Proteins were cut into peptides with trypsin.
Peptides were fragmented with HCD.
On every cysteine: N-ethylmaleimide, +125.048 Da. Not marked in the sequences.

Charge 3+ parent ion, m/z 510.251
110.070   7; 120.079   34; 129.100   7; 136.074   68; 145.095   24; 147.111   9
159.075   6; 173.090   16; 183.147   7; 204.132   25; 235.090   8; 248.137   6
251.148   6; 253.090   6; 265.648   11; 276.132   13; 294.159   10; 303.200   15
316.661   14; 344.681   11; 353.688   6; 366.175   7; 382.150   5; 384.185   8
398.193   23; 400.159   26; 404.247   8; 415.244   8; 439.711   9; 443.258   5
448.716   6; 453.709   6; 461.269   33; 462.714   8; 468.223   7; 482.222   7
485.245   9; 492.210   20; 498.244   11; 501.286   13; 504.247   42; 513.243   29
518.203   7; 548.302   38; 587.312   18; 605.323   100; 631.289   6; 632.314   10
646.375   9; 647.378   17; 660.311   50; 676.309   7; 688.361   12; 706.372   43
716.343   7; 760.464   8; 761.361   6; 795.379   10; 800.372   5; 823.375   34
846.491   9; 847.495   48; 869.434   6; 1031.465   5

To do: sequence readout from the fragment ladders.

Precursor neutral mass is 1527.731 Da (m/z 510.251, charge state 3+).

y-ion series, C-terminus onward, starting at 19.018 (water plus a proton):
y1 147.111: +128.093 = K
y2 204.132: +57.021 = G
y3 303.200: +99.068 = V
y4 404.247: +101.047 = T
y5 461.269: +57.022 = G
y6 548.302: +87.033 = S
y7 605.323: +57.021 = G
y8 706.372: +101.049 = T
y9 869.434: +163.062 = Y
How far from the last y ion to MH+? 659.30 = residues not identified by this step

b ladder from the N-terminus, baseline proton = 1.007:
b? 400.159: +399.152 = residues not identified by this step
b? 513.243: +113.084 = L/I
b? 660.311: +147.068 = F
b? 823.375: +163.064 = Y

Partial sequence: <gap 399.152>LFYTGSGTVGK. Read L as L or I.

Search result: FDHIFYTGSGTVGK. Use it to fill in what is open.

399.152: FDH, 399.154 by calculation
Calculated mass 1527.736 Da; observed 1527.731 Da.

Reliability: 99%
Assignments: [(110.07, "immonium H"), (120.08, "immonium F"), (129.10, "y1-H2O"), (136.07, "immonium Y"), (147.11, "y1"), (159.08, "internal TG"), (204.13, "y2"), (251.15, "internal HI"), (253.09, "internal DH"), (265.65, "y6-H2O^2+"), (294.16, "y7-H2O^2+"), (303.20, "y3"), (344.68, "y8-H2O^2+"), (353.69, "y8^2+"), (366.18, "internal DHI"), (382.15, "b3-H2O"), (400.16, "b3"), (404.25, "y4"), (443.26, "y5-H2O"), (453.71, "b7-H2O^2+"), (461.27, "y5"), (462.71, "b7^2+"), (482.22, "b8-H2O^2+"), (485.25, "a4"), (504.25, "precursor-H2O^3+"), (513.24, "b4"), (548.30, "y6"), (587.31, "y7-H2O"), (605.32, "y7"), (632.31, "a5"), (660.31, "b5"), (688.36, "y8-H2O"), (706.37, "y8"), (795.38, "a6"), (823.38, "b6"), (869.43, "y9")]